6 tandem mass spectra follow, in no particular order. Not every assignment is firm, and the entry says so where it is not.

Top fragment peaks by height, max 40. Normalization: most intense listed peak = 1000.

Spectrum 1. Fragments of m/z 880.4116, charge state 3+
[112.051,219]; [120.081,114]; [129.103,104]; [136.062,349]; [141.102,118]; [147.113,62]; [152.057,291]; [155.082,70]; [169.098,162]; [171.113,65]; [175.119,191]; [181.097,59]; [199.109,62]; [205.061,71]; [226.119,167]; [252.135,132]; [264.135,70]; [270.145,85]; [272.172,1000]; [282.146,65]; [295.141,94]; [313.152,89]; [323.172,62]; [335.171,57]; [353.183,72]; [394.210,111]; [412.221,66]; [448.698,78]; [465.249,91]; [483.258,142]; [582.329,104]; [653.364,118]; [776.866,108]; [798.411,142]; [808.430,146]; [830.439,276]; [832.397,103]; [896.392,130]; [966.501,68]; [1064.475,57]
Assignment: none found

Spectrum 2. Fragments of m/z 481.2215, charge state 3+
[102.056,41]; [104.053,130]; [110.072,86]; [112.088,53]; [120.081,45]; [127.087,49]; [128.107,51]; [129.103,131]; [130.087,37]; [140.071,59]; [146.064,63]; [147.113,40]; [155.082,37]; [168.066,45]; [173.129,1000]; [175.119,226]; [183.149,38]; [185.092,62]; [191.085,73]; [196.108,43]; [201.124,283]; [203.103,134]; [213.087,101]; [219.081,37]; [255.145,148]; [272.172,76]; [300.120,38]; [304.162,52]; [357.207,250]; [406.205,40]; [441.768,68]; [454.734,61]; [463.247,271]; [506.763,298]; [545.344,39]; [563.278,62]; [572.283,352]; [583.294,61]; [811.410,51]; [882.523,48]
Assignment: SLMSPDIARS(ph)ER [98%]
Peak assignments:
imm E: 102.056
imm M: 104.053
imm R-17: 112.088
a2: 173.129
y1: 175.119
int(SP): 185.092
int(MS-28): 191.085
b2: 201.124
int(PD): 213.087
int(MS): 219.081
int(SPD): 300.120
y2: 304.162
y6-98^2: 357.207
y8-98^2: 463.247
y9-98^2: 506.763
y10-98^2: 572.283

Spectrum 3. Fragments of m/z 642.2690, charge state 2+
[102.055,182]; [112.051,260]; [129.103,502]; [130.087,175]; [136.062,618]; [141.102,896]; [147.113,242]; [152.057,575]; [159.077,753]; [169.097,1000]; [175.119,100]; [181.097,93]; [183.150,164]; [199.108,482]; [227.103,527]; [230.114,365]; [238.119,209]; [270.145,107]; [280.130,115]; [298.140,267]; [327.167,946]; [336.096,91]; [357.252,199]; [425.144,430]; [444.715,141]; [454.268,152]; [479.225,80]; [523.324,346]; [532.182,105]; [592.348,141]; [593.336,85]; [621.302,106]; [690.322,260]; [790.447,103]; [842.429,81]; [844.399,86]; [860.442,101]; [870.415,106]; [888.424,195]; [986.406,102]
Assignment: APEPTS(ph)PS(ph)PIK [95%]
Peak assignments:
imm E: 102.055
y1-18: 129.103
y1-17: 130.087
a2: 141.102
y1: 147.113
b2: 169.097
a3: 270.145
b3-18: 280.130
b3: 298.140
y3: 357.252
y8-98^2: 444.715
y5-98: 523.324
y5: 621.302
y6-98: 690.322
y8-98: 888.424
y8: 986.406

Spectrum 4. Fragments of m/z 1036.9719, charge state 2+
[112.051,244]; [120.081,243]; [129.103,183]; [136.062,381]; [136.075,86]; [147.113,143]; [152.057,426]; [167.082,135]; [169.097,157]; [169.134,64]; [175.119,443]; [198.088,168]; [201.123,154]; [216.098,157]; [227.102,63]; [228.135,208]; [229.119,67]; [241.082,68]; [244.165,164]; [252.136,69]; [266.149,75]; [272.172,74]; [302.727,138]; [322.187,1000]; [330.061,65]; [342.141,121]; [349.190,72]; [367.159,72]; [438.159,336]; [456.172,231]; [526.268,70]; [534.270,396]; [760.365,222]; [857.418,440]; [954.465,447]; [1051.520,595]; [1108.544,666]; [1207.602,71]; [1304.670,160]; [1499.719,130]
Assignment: LNSSAES(ph)PVGPPPPEPDFR [80%]; LNSS(ph)AESPVGPPPPEPDFR [10%]; LNS(ph)SAESPVGPPPPEPDFR [5%]
Too few site-determining ions to place the modification firmly.
Peak assignments (top candidate):
imm F: 120.081
y1: 175.119
int(PE): 227.102
b2: 228.135
int(GPP): 252.136
y2: 322.187
int(GPPP): 349.190
y9^2: 526.268
y4: 534.270
y6: 760.365
y7: 857.418
y8: 954.465
y9: 1051.520
y10: 1108.544
y11: 1207.602
y12: 1304.670

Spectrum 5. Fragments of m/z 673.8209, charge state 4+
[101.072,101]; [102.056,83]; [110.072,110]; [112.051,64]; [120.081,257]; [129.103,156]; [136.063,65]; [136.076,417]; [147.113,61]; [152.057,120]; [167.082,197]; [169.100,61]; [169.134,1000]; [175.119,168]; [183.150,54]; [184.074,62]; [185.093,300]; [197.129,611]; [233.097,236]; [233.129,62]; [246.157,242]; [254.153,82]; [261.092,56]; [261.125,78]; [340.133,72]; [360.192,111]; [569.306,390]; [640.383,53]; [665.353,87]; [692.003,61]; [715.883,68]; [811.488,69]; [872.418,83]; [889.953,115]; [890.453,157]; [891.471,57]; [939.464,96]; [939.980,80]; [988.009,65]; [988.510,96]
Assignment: none found

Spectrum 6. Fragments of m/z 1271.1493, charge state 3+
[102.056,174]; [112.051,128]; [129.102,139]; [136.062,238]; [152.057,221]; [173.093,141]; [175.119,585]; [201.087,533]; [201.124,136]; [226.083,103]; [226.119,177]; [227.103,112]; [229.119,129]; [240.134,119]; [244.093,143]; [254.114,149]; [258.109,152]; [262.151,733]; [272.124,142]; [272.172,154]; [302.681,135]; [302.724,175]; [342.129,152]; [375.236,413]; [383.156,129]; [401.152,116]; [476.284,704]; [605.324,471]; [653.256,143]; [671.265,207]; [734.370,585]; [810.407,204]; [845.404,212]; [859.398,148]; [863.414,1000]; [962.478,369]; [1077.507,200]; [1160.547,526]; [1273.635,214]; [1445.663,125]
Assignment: unassigned

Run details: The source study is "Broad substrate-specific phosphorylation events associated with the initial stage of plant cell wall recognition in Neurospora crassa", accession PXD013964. Species: Neurospora crassa. The data come from Q Exactive.